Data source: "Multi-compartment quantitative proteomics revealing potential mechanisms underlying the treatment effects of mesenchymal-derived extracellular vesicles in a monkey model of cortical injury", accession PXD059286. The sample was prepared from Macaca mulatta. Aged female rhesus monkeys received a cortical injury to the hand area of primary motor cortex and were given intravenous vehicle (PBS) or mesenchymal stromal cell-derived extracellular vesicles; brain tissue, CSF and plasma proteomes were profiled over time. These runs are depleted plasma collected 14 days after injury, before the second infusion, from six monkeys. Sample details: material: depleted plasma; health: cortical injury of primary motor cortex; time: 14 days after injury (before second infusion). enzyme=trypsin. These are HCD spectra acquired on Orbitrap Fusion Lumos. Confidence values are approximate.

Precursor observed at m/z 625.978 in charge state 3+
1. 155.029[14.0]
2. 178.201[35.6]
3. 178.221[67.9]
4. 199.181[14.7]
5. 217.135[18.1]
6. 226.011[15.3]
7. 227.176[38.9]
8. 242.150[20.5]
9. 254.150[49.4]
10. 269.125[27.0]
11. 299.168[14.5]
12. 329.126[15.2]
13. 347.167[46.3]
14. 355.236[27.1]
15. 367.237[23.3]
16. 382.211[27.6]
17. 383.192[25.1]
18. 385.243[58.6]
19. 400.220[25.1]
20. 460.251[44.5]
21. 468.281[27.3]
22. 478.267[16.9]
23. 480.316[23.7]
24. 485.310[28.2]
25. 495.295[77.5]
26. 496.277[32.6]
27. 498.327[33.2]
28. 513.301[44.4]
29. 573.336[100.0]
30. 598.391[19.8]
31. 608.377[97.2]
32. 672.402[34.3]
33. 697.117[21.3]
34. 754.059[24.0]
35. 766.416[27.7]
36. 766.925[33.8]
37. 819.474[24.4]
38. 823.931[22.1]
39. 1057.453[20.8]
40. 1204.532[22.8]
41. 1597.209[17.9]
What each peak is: 347.167 [y3 +GDR], 460.251 [y4 +I], 573.336 [y5 +L], 672.402 [y6 +V], 819.474 [y7 +F], 766.416 [y12^2+], 823.931 [y13^2+ +D], 1057.453 [b8], 1204.532 [b9 +F]
Peptide: DNDIRPWC(cam)FVLIGDR
Conf.: 0.99
Formula: C83H126N24O24S
Cleavages seen: 7 of 14
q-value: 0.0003
Termini: one end was not made by the enzyme
Order taken from the database: D1-N2, I4-C8, G13-R15